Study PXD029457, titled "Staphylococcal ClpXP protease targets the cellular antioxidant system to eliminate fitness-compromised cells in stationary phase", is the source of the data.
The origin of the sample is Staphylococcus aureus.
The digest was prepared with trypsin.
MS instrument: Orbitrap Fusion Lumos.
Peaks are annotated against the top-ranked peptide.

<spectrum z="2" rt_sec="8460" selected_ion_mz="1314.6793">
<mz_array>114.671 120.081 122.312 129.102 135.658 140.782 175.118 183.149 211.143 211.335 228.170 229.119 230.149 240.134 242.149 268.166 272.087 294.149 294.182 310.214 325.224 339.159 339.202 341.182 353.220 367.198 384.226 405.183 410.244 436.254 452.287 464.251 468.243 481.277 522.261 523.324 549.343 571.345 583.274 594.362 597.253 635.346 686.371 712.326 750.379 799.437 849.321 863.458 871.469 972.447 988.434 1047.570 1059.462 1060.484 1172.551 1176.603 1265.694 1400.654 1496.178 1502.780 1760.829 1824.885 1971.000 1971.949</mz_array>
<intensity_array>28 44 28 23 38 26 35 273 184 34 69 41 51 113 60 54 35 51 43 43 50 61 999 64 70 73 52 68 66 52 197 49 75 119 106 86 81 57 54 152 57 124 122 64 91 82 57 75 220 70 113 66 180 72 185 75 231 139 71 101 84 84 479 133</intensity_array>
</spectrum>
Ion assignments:
- F immonium, 120.081
- y1-H2O, 129.102
- y2-CH4SO, 230.149
- b3, 240.134
- y2, 294.149
- a4, 325.224
- b4, 353.220
- y3-H2O, 405.183
- b5-NH3, 464.251
- b5, 481.277
- y4, 522.261
- y5-CH4SO, 571.345
- b6, 594.362
- y5, 635.346
- y6-CH4SO, 686.371
- y6, 750.379
- y7, 863.458
- y9, 1047.570
- y16, 1824.885
- y18-CH4SO, 1971.000
Proposed sequence: AAPIQLPIGAEDEFEAIIDLVEM[+15.9949]K
Estimated confidence: firm, 99%
Mods: oxidation on M23
Formula: C118H190N26O39S
Calculated mass: 2627.3404 Da
Precursor mass error: +1.4 ppm
Neutral mass: 2627.344 Da
Peptide ends: one end was not made by the enzyme